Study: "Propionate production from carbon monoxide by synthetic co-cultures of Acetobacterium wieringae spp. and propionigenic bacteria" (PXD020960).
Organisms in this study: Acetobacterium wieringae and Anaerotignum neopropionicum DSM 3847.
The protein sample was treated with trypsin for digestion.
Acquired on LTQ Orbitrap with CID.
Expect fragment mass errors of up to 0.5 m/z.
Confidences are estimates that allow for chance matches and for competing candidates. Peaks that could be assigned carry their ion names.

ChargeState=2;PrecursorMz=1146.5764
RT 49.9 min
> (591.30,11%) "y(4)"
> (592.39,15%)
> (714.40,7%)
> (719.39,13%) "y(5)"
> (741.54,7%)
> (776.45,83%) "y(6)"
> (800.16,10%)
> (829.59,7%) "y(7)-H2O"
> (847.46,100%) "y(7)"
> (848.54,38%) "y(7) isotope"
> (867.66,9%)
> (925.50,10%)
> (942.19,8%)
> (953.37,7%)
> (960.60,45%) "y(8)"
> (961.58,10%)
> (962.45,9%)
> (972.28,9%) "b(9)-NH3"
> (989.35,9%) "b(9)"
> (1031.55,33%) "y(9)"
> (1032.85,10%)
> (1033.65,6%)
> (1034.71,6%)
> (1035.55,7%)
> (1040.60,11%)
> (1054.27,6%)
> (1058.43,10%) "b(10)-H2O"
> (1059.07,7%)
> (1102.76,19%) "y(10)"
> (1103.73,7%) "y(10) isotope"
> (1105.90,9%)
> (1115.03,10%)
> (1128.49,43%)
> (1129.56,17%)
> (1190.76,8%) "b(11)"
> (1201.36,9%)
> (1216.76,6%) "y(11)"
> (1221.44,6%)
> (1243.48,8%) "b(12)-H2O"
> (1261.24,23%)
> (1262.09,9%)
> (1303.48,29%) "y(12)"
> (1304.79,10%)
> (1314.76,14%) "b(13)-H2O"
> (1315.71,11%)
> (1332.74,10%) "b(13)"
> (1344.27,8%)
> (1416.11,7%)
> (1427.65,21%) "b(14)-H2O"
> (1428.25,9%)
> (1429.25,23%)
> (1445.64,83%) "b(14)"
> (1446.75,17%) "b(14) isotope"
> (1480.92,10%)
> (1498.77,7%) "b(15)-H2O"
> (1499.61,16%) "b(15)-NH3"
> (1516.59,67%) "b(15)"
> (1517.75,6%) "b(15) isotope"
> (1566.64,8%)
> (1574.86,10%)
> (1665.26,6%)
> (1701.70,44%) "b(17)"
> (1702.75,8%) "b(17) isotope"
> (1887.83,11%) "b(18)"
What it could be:
  NLISEATM[Oxidation]LSNAAIAGQWETR - confident, 99%
Modifications: oxidation on M8
Formula: C97H158N28O34S
Calculated monoisotopic mass: 2291.1216 Da
Share of listed intensity explained: 66%
Cleavages seen: 10 of 20
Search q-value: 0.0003
Precursor neutral mass: 2291.138 Da